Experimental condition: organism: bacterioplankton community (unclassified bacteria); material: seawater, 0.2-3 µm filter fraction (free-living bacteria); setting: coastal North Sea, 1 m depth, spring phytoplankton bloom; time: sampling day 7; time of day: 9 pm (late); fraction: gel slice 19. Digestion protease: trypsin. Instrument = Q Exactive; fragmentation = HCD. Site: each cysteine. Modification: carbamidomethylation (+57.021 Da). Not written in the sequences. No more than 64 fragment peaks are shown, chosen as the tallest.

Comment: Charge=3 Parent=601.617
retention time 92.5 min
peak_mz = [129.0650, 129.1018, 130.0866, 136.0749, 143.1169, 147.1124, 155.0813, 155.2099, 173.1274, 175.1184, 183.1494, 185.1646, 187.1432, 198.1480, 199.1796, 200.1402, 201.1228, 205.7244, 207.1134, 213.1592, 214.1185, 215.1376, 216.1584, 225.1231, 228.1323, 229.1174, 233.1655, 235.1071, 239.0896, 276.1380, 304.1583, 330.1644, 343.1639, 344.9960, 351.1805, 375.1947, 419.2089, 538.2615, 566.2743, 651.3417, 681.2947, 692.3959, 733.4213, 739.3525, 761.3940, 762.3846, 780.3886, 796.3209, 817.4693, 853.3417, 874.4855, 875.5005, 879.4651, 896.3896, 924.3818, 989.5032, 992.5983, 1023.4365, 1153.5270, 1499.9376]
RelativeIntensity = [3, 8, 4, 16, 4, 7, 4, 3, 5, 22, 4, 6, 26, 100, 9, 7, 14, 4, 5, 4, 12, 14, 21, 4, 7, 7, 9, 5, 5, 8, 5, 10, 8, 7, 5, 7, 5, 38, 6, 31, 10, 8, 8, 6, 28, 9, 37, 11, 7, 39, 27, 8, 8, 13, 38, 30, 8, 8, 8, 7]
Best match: RFDFDDGAVELYAER - 99%
Modifications: none
Molecular formula: C80H115N21O27
Theoretical neutral mass: 1801.8271 Da
Cleavages seen: 12 of 14
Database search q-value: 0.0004
Observed mass: 1801.829 Da
Residues whose order the peaks leave open: R1-D3
Ion assignments:
129.0650,internal GA
136.0749,immonium Y
175.1184,y1+
201.1228,internal VE-CO
207.1134,internal YA-CO
228.1323,internal GAV
229.1174,internal VE
235.1071,internal YA
304.1583,y2+
375.1947,y3+
419.2089,b3+
538.2615,y4+
566.2743,b4+
651.3417,y5+
681.2947,b5+
762.3846,y6-H2O+
780.3886,y6+
796.3209,b6+
853.3417,b7+
879.4651,y7+
896.3896,a8+
924.3818,b8+
989.5032,y9-H2O+
1023.4365,b9+